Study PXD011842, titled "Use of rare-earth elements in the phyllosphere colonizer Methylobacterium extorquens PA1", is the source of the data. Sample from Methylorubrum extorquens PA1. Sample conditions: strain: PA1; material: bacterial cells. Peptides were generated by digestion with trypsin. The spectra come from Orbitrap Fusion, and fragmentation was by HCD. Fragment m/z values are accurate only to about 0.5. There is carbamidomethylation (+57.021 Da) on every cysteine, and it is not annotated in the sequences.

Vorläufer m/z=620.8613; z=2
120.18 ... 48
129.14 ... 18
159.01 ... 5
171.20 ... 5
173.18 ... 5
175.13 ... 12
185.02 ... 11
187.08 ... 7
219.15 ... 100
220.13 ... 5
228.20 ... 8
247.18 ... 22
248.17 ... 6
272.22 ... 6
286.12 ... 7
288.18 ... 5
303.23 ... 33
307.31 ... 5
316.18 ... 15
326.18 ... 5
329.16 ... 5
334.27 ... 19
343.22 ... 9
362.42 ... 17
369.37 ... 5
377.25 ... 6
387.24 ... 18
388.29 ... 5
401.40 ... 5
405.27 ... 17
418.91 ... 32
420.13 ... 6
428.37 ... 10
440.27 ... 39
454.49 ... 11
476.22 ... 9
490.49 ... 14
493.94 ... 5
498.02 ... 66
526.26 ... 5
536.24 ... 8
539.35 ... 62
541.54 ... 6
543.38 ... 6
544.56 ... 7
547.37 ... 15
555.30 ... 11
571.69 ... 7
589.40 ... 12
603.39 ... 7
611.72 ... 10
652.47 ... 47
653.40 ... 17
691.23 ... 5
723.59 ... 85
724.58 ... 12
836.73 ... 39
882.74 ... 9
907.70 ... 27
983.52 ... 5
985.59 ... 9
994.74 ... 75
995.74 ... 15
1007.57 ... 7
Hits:
1. FVSALALVHQR (0.99)
PTMs: none; Monoisotopic mass: 1239.7088 Da; Precursor mass error: -0.6 ppm; Share of listed intensity explained: 72%; Cleavages seen: 10 of 10; Measured neutral mass: 1239.708 Da
Identified fragments:
mz,ion
175.13,y1
303.23,y2
440.27,y3
539.35,y4
652.47,y5
723.59,y6
362.42,y6^2
836.73,y7
418.91,y7^2
907.70,y8
454.49,y8^2
994.74,y9
498.02,y9^2
547.37,y10^2
247.18,b2
334.27,b3
405.27,b4
589.40,b6
286.12,y2-17
316.18,b3-18
387.24,b4-18
219.15,a2
377.25,a4
653.40,y5 13C
724.58,y6 13C
995.74,y9 13C